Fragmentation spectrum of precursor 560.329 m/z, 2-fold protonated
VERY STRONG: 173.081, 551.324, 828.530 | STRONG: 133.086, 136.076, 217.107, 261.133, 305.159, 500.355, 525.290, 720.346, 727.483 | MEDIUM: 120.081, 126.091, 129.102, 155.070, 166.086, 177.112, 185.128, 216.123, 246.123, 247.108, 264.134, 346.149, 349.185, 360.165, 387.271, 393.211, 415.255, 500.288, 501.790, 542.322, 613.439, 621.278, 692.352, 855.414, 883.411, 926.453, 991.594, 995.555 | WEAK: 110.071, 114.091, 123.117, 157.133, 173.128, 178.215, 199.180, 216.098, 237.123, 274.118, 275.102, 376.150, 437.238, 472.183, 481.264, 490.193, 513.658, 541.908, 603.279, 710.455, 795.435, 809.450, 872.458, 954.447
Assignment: QYTNLLRLV
Est. probability: 0.99
Modifications: none | Molecular formula: C51H86N14O14 | Share of listed intensity explained: 33% | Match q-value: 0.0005 | From protein: Carboxypeptidase B2 (CPB2, Q96IY4) | Position in protein: 207-215 | Residues whose order the peaks leave open: R7-L8
Peak labels: 136.076 is immonium Y, 264.134 is a_2, 274.118 is b_2-H2O, 275.102 is b_2-NH3, 376.150 is b_3-NH3, 387.271 is y_3, 490.193 is b_4-NH3, 500.355 is y_4, 501.790 is b_8 2+, 551.324 is prec-H2O 2+, 603.279 is b_5-NH3, 613.439 is y_5, 710.455 is y_6-NH3, 727.483 is y_6, 828.530 is y_7, 872.458 is b_7-NH3, 991.594 is y_8
Likely interfering peptide: RDWYVYAF/2 at m/z 560.27, with 166.086 is y_1, 237.123 is y_2, 621.278 is b_4, 720.346 is b_5, 883.411 is b_6, 954.447 is b_7

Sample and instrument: Sample species: Homo sapiens. The sample: extract: HLA-I bound peptides (immunoprecipitation). The samples were not digested with a protease. Spectra were recorded on Orbitrap Fusion Lumos using HCD fragmentation.